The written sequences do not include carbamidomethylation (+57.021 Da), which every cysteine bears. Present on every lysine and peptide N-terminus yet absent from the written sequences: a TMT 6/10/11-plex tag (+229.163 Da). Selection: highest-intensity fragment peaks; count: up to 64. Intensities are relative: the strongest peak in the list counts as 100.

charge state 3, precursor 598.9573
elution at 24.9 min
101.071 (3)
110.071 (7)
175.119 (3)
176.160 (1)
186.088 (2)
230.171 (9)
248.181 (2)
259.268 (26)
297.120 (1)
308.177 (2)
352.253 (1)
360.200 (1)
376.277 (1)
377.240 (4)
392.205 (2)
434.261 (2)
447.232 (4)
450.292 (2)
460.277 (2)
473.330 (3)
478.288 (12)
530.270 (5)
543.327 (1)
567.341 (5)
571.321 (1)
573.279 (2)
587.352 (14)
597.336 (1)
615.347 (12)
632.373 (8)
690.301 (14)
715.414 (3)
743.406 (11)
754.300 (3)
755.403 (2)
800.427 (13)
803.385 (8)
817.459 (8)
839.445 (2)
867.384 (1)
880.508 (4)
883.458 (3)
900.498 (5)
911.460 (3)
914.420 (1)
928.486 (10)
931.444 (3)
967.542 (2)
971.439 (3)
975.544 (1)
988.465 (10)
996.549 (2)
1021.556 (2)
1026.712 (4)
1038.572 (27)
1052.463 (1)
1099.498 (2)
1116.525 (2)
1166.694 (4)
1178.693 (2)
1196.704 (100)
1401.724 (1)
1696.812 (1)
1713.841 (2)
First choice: FTHQGQICM[+15.9949]SANR
Chance of being right: 0.99
Also possible: none close
PTMs: oxidation on M9; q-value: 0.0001; Protein: Benzaldehyde dehydrogenase YfmT (yfmT, O06478); Position in protein: 280-292; Neutral mass: 1793.850 Da; Order not fixed by the main ion series: C8-M9, A11-N12
Annotated peaks: 690.301 = y6-CH4SO, 587.352 = a3, 800.427 = b5, 478.288 = b2, 615.347 = b3, 743.406 = b4, 988.465 = y9-CH4SO, 928.486 = b6, 230.171 = whole tag, 803.385 = y7-CH4SO, 110.071 = H immonium, 900.498 = a6, 530.270 = y5-CH4SO, 377.240 = b1, 447.232 = y4, 101.071 = Q immonium, 911.460 = b6-NH3, 754.300 = y6, 175.119 = y1, 715.414 = a4, 931.444 = y8-CH4SO, 460.277 = b2-H2O, 308.177 = b3++, 1116.525 = y10-CH4SO, 450.292 = a2, 392.205 = b5-NH3++, 867.384 = y7, 360.200 = y3, 1052.463 = y9, 597.336 = b3-H2O

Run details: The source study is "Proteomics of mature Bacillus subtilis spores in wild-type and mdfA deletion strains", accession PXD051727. Organism of origin: Bacillus subtilis PY79. Proteins were digested with trypsin. MS/MS acquired on Orbitrap Fusion.